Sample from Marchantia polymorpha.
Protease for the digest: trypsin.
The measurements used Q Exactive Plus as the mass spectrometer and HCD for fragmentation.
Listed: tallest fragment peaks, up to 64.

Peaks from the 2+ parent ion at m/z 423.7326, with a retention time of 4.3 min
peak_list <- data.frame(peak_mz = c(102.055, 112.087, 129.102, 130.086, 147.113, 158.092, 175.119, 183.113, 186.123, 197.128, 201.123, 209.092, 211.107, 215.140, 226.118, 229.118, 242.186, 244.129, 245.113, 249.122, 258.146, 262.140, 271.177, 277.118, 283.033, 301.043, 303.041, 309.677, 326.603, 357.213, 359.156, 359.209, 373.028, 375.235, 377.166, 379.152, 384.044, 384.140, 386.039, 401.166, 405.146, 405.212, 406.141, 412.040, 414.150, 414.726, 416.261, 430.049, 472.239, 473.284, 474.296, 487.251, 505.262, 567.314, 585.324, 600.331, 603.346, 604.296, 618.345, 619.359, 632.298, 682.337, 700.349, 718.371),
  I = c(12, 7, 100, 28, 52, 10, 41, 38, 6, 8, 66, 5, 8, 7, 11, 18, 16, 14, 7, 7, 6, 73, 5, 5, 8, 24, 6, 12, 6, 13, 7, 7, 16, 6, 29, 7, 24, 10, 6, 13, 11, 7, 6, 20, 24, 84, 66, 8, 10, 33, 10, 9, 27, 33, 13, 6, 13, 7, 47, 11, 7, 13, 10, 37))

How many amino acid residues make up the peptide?
7 residues.

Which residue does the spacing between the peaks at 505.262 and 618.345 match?
The separation is 113.083, consistent with leucine or isoleucine (L/I) at residue mass 113.084.

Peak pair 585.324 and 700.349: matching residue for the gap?
They sit 115.025 apart, and that matches aspartate (D) (residue mass 115.027).

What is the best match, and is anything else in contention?
EVLKDDK (99%)

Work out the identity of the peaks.
a1: 102.055
y1-H2O: 129.102
y1-NH3: 130.086
y1: 147.113
a2: 201.123
b2-H2O: 211.107
b2: 229.118
LK internal: 242.186
y2-H2O: 244.129
y2-NH3: 245.113
y2: 262.140
y5 2+: 309.677
LKD internal: 357.213
y3-H2O: 359.156
y6 2+: 359.209
y3: 377.166
precursor-H2O 2+: 414.726
LKDD internal: 472.239
y4-H2O: 487.251
y4: 505.262
b5-H2O: 567.314
b5: 585.324
y5-H2O: 600.331
y5: 618.345
b6-H2O: 682.337
b6: 700.349

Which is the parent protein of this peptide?
Pyruvate dehydrogenase E1 component subunit alpha (AXG93_1052s1020, A0A176VU04), residues 217 to 223.

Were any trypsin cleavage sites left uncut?
Yes, 1; the enzyme did not cut after K4.

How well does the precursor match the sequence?
The mass error is +1.4 ppm, as the calculated m/z is 423.7320.

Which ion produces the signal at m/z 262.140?
m/z 262.140, ion y2, the last 2 residues (DK), charge 1+.